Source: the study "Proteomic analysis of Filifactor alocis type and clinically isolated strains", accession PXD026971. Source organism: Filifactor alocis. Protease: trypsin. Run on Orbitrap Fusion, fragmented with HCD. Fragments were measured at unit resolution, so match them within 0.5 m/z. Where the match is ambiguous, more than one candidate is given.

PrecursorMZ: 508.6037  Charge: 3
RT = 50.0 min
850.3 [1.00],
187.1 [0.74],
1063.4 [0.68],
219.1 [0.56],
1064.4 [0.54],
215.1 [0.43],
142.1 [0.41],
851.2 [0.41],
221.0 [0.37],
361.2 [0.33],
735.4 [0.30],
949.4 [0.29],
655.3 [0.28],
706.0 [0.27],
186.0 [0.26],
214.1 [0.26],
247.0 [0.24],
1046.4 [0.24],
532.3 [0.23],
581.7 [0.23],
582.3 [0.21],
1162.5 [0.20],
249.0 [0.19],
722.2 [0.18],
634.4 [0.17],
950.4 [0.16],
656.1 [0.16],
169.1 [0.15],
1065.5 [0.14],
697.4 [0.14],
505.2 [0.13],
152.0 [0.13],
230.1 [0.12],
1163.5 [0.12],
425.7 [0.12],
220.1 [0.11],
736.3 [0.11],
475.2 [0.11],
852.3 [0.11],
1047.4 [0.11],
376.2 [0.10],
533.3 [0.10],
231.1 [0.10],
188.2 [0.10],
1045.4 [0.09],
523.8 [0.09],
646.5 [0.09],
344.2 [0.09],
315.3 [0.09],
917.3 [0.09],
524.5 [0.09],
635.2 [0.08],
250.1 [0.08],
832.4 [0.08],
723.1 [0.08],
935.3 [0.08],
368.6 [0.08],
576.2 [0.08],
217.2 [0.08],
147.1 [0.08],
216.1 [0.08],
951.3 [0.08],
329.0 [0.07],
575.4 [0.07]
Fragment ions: 850.3 [y7], 187.1 [a2], 1063.4 [y9], 1064.4 [y9 13C], 215.1 [b2], 851.2 [y7 13C], 735.4 [y6], 949.4 [y8], 655.3 [y11(2+)], 706.0 [y12(2+)], 1046.4 [y9-17], 532.3 [y9(2+)], 581.7 [y10(2+)], 1162.5 [y10], 634.4 [y5], 950.4 [y8 13C], 505.2 [y4], 1163.5 [y10 13C], 425.7 [y7(2+)], 736.3 [y6 13C], 475.2 [y8(2+)], 1047.4 [y9-17 13C], 376.2 [y3], 1045.4 [y9-18], 344.2 [b3-18], 832.4 [y7-18], 147.1 [y1], 575.4 [b5]
First choice: LTFVNVDTEETKK
Confidence in the match: secure
Molecular formula: C67H110N16O24
Monoisotopic mass: 1522.7879 Da
Matched intensity: 57%
Bonds covered: 11 of 12
Neutral mass: 1522.789 Da
Order taken from the database: T11-K12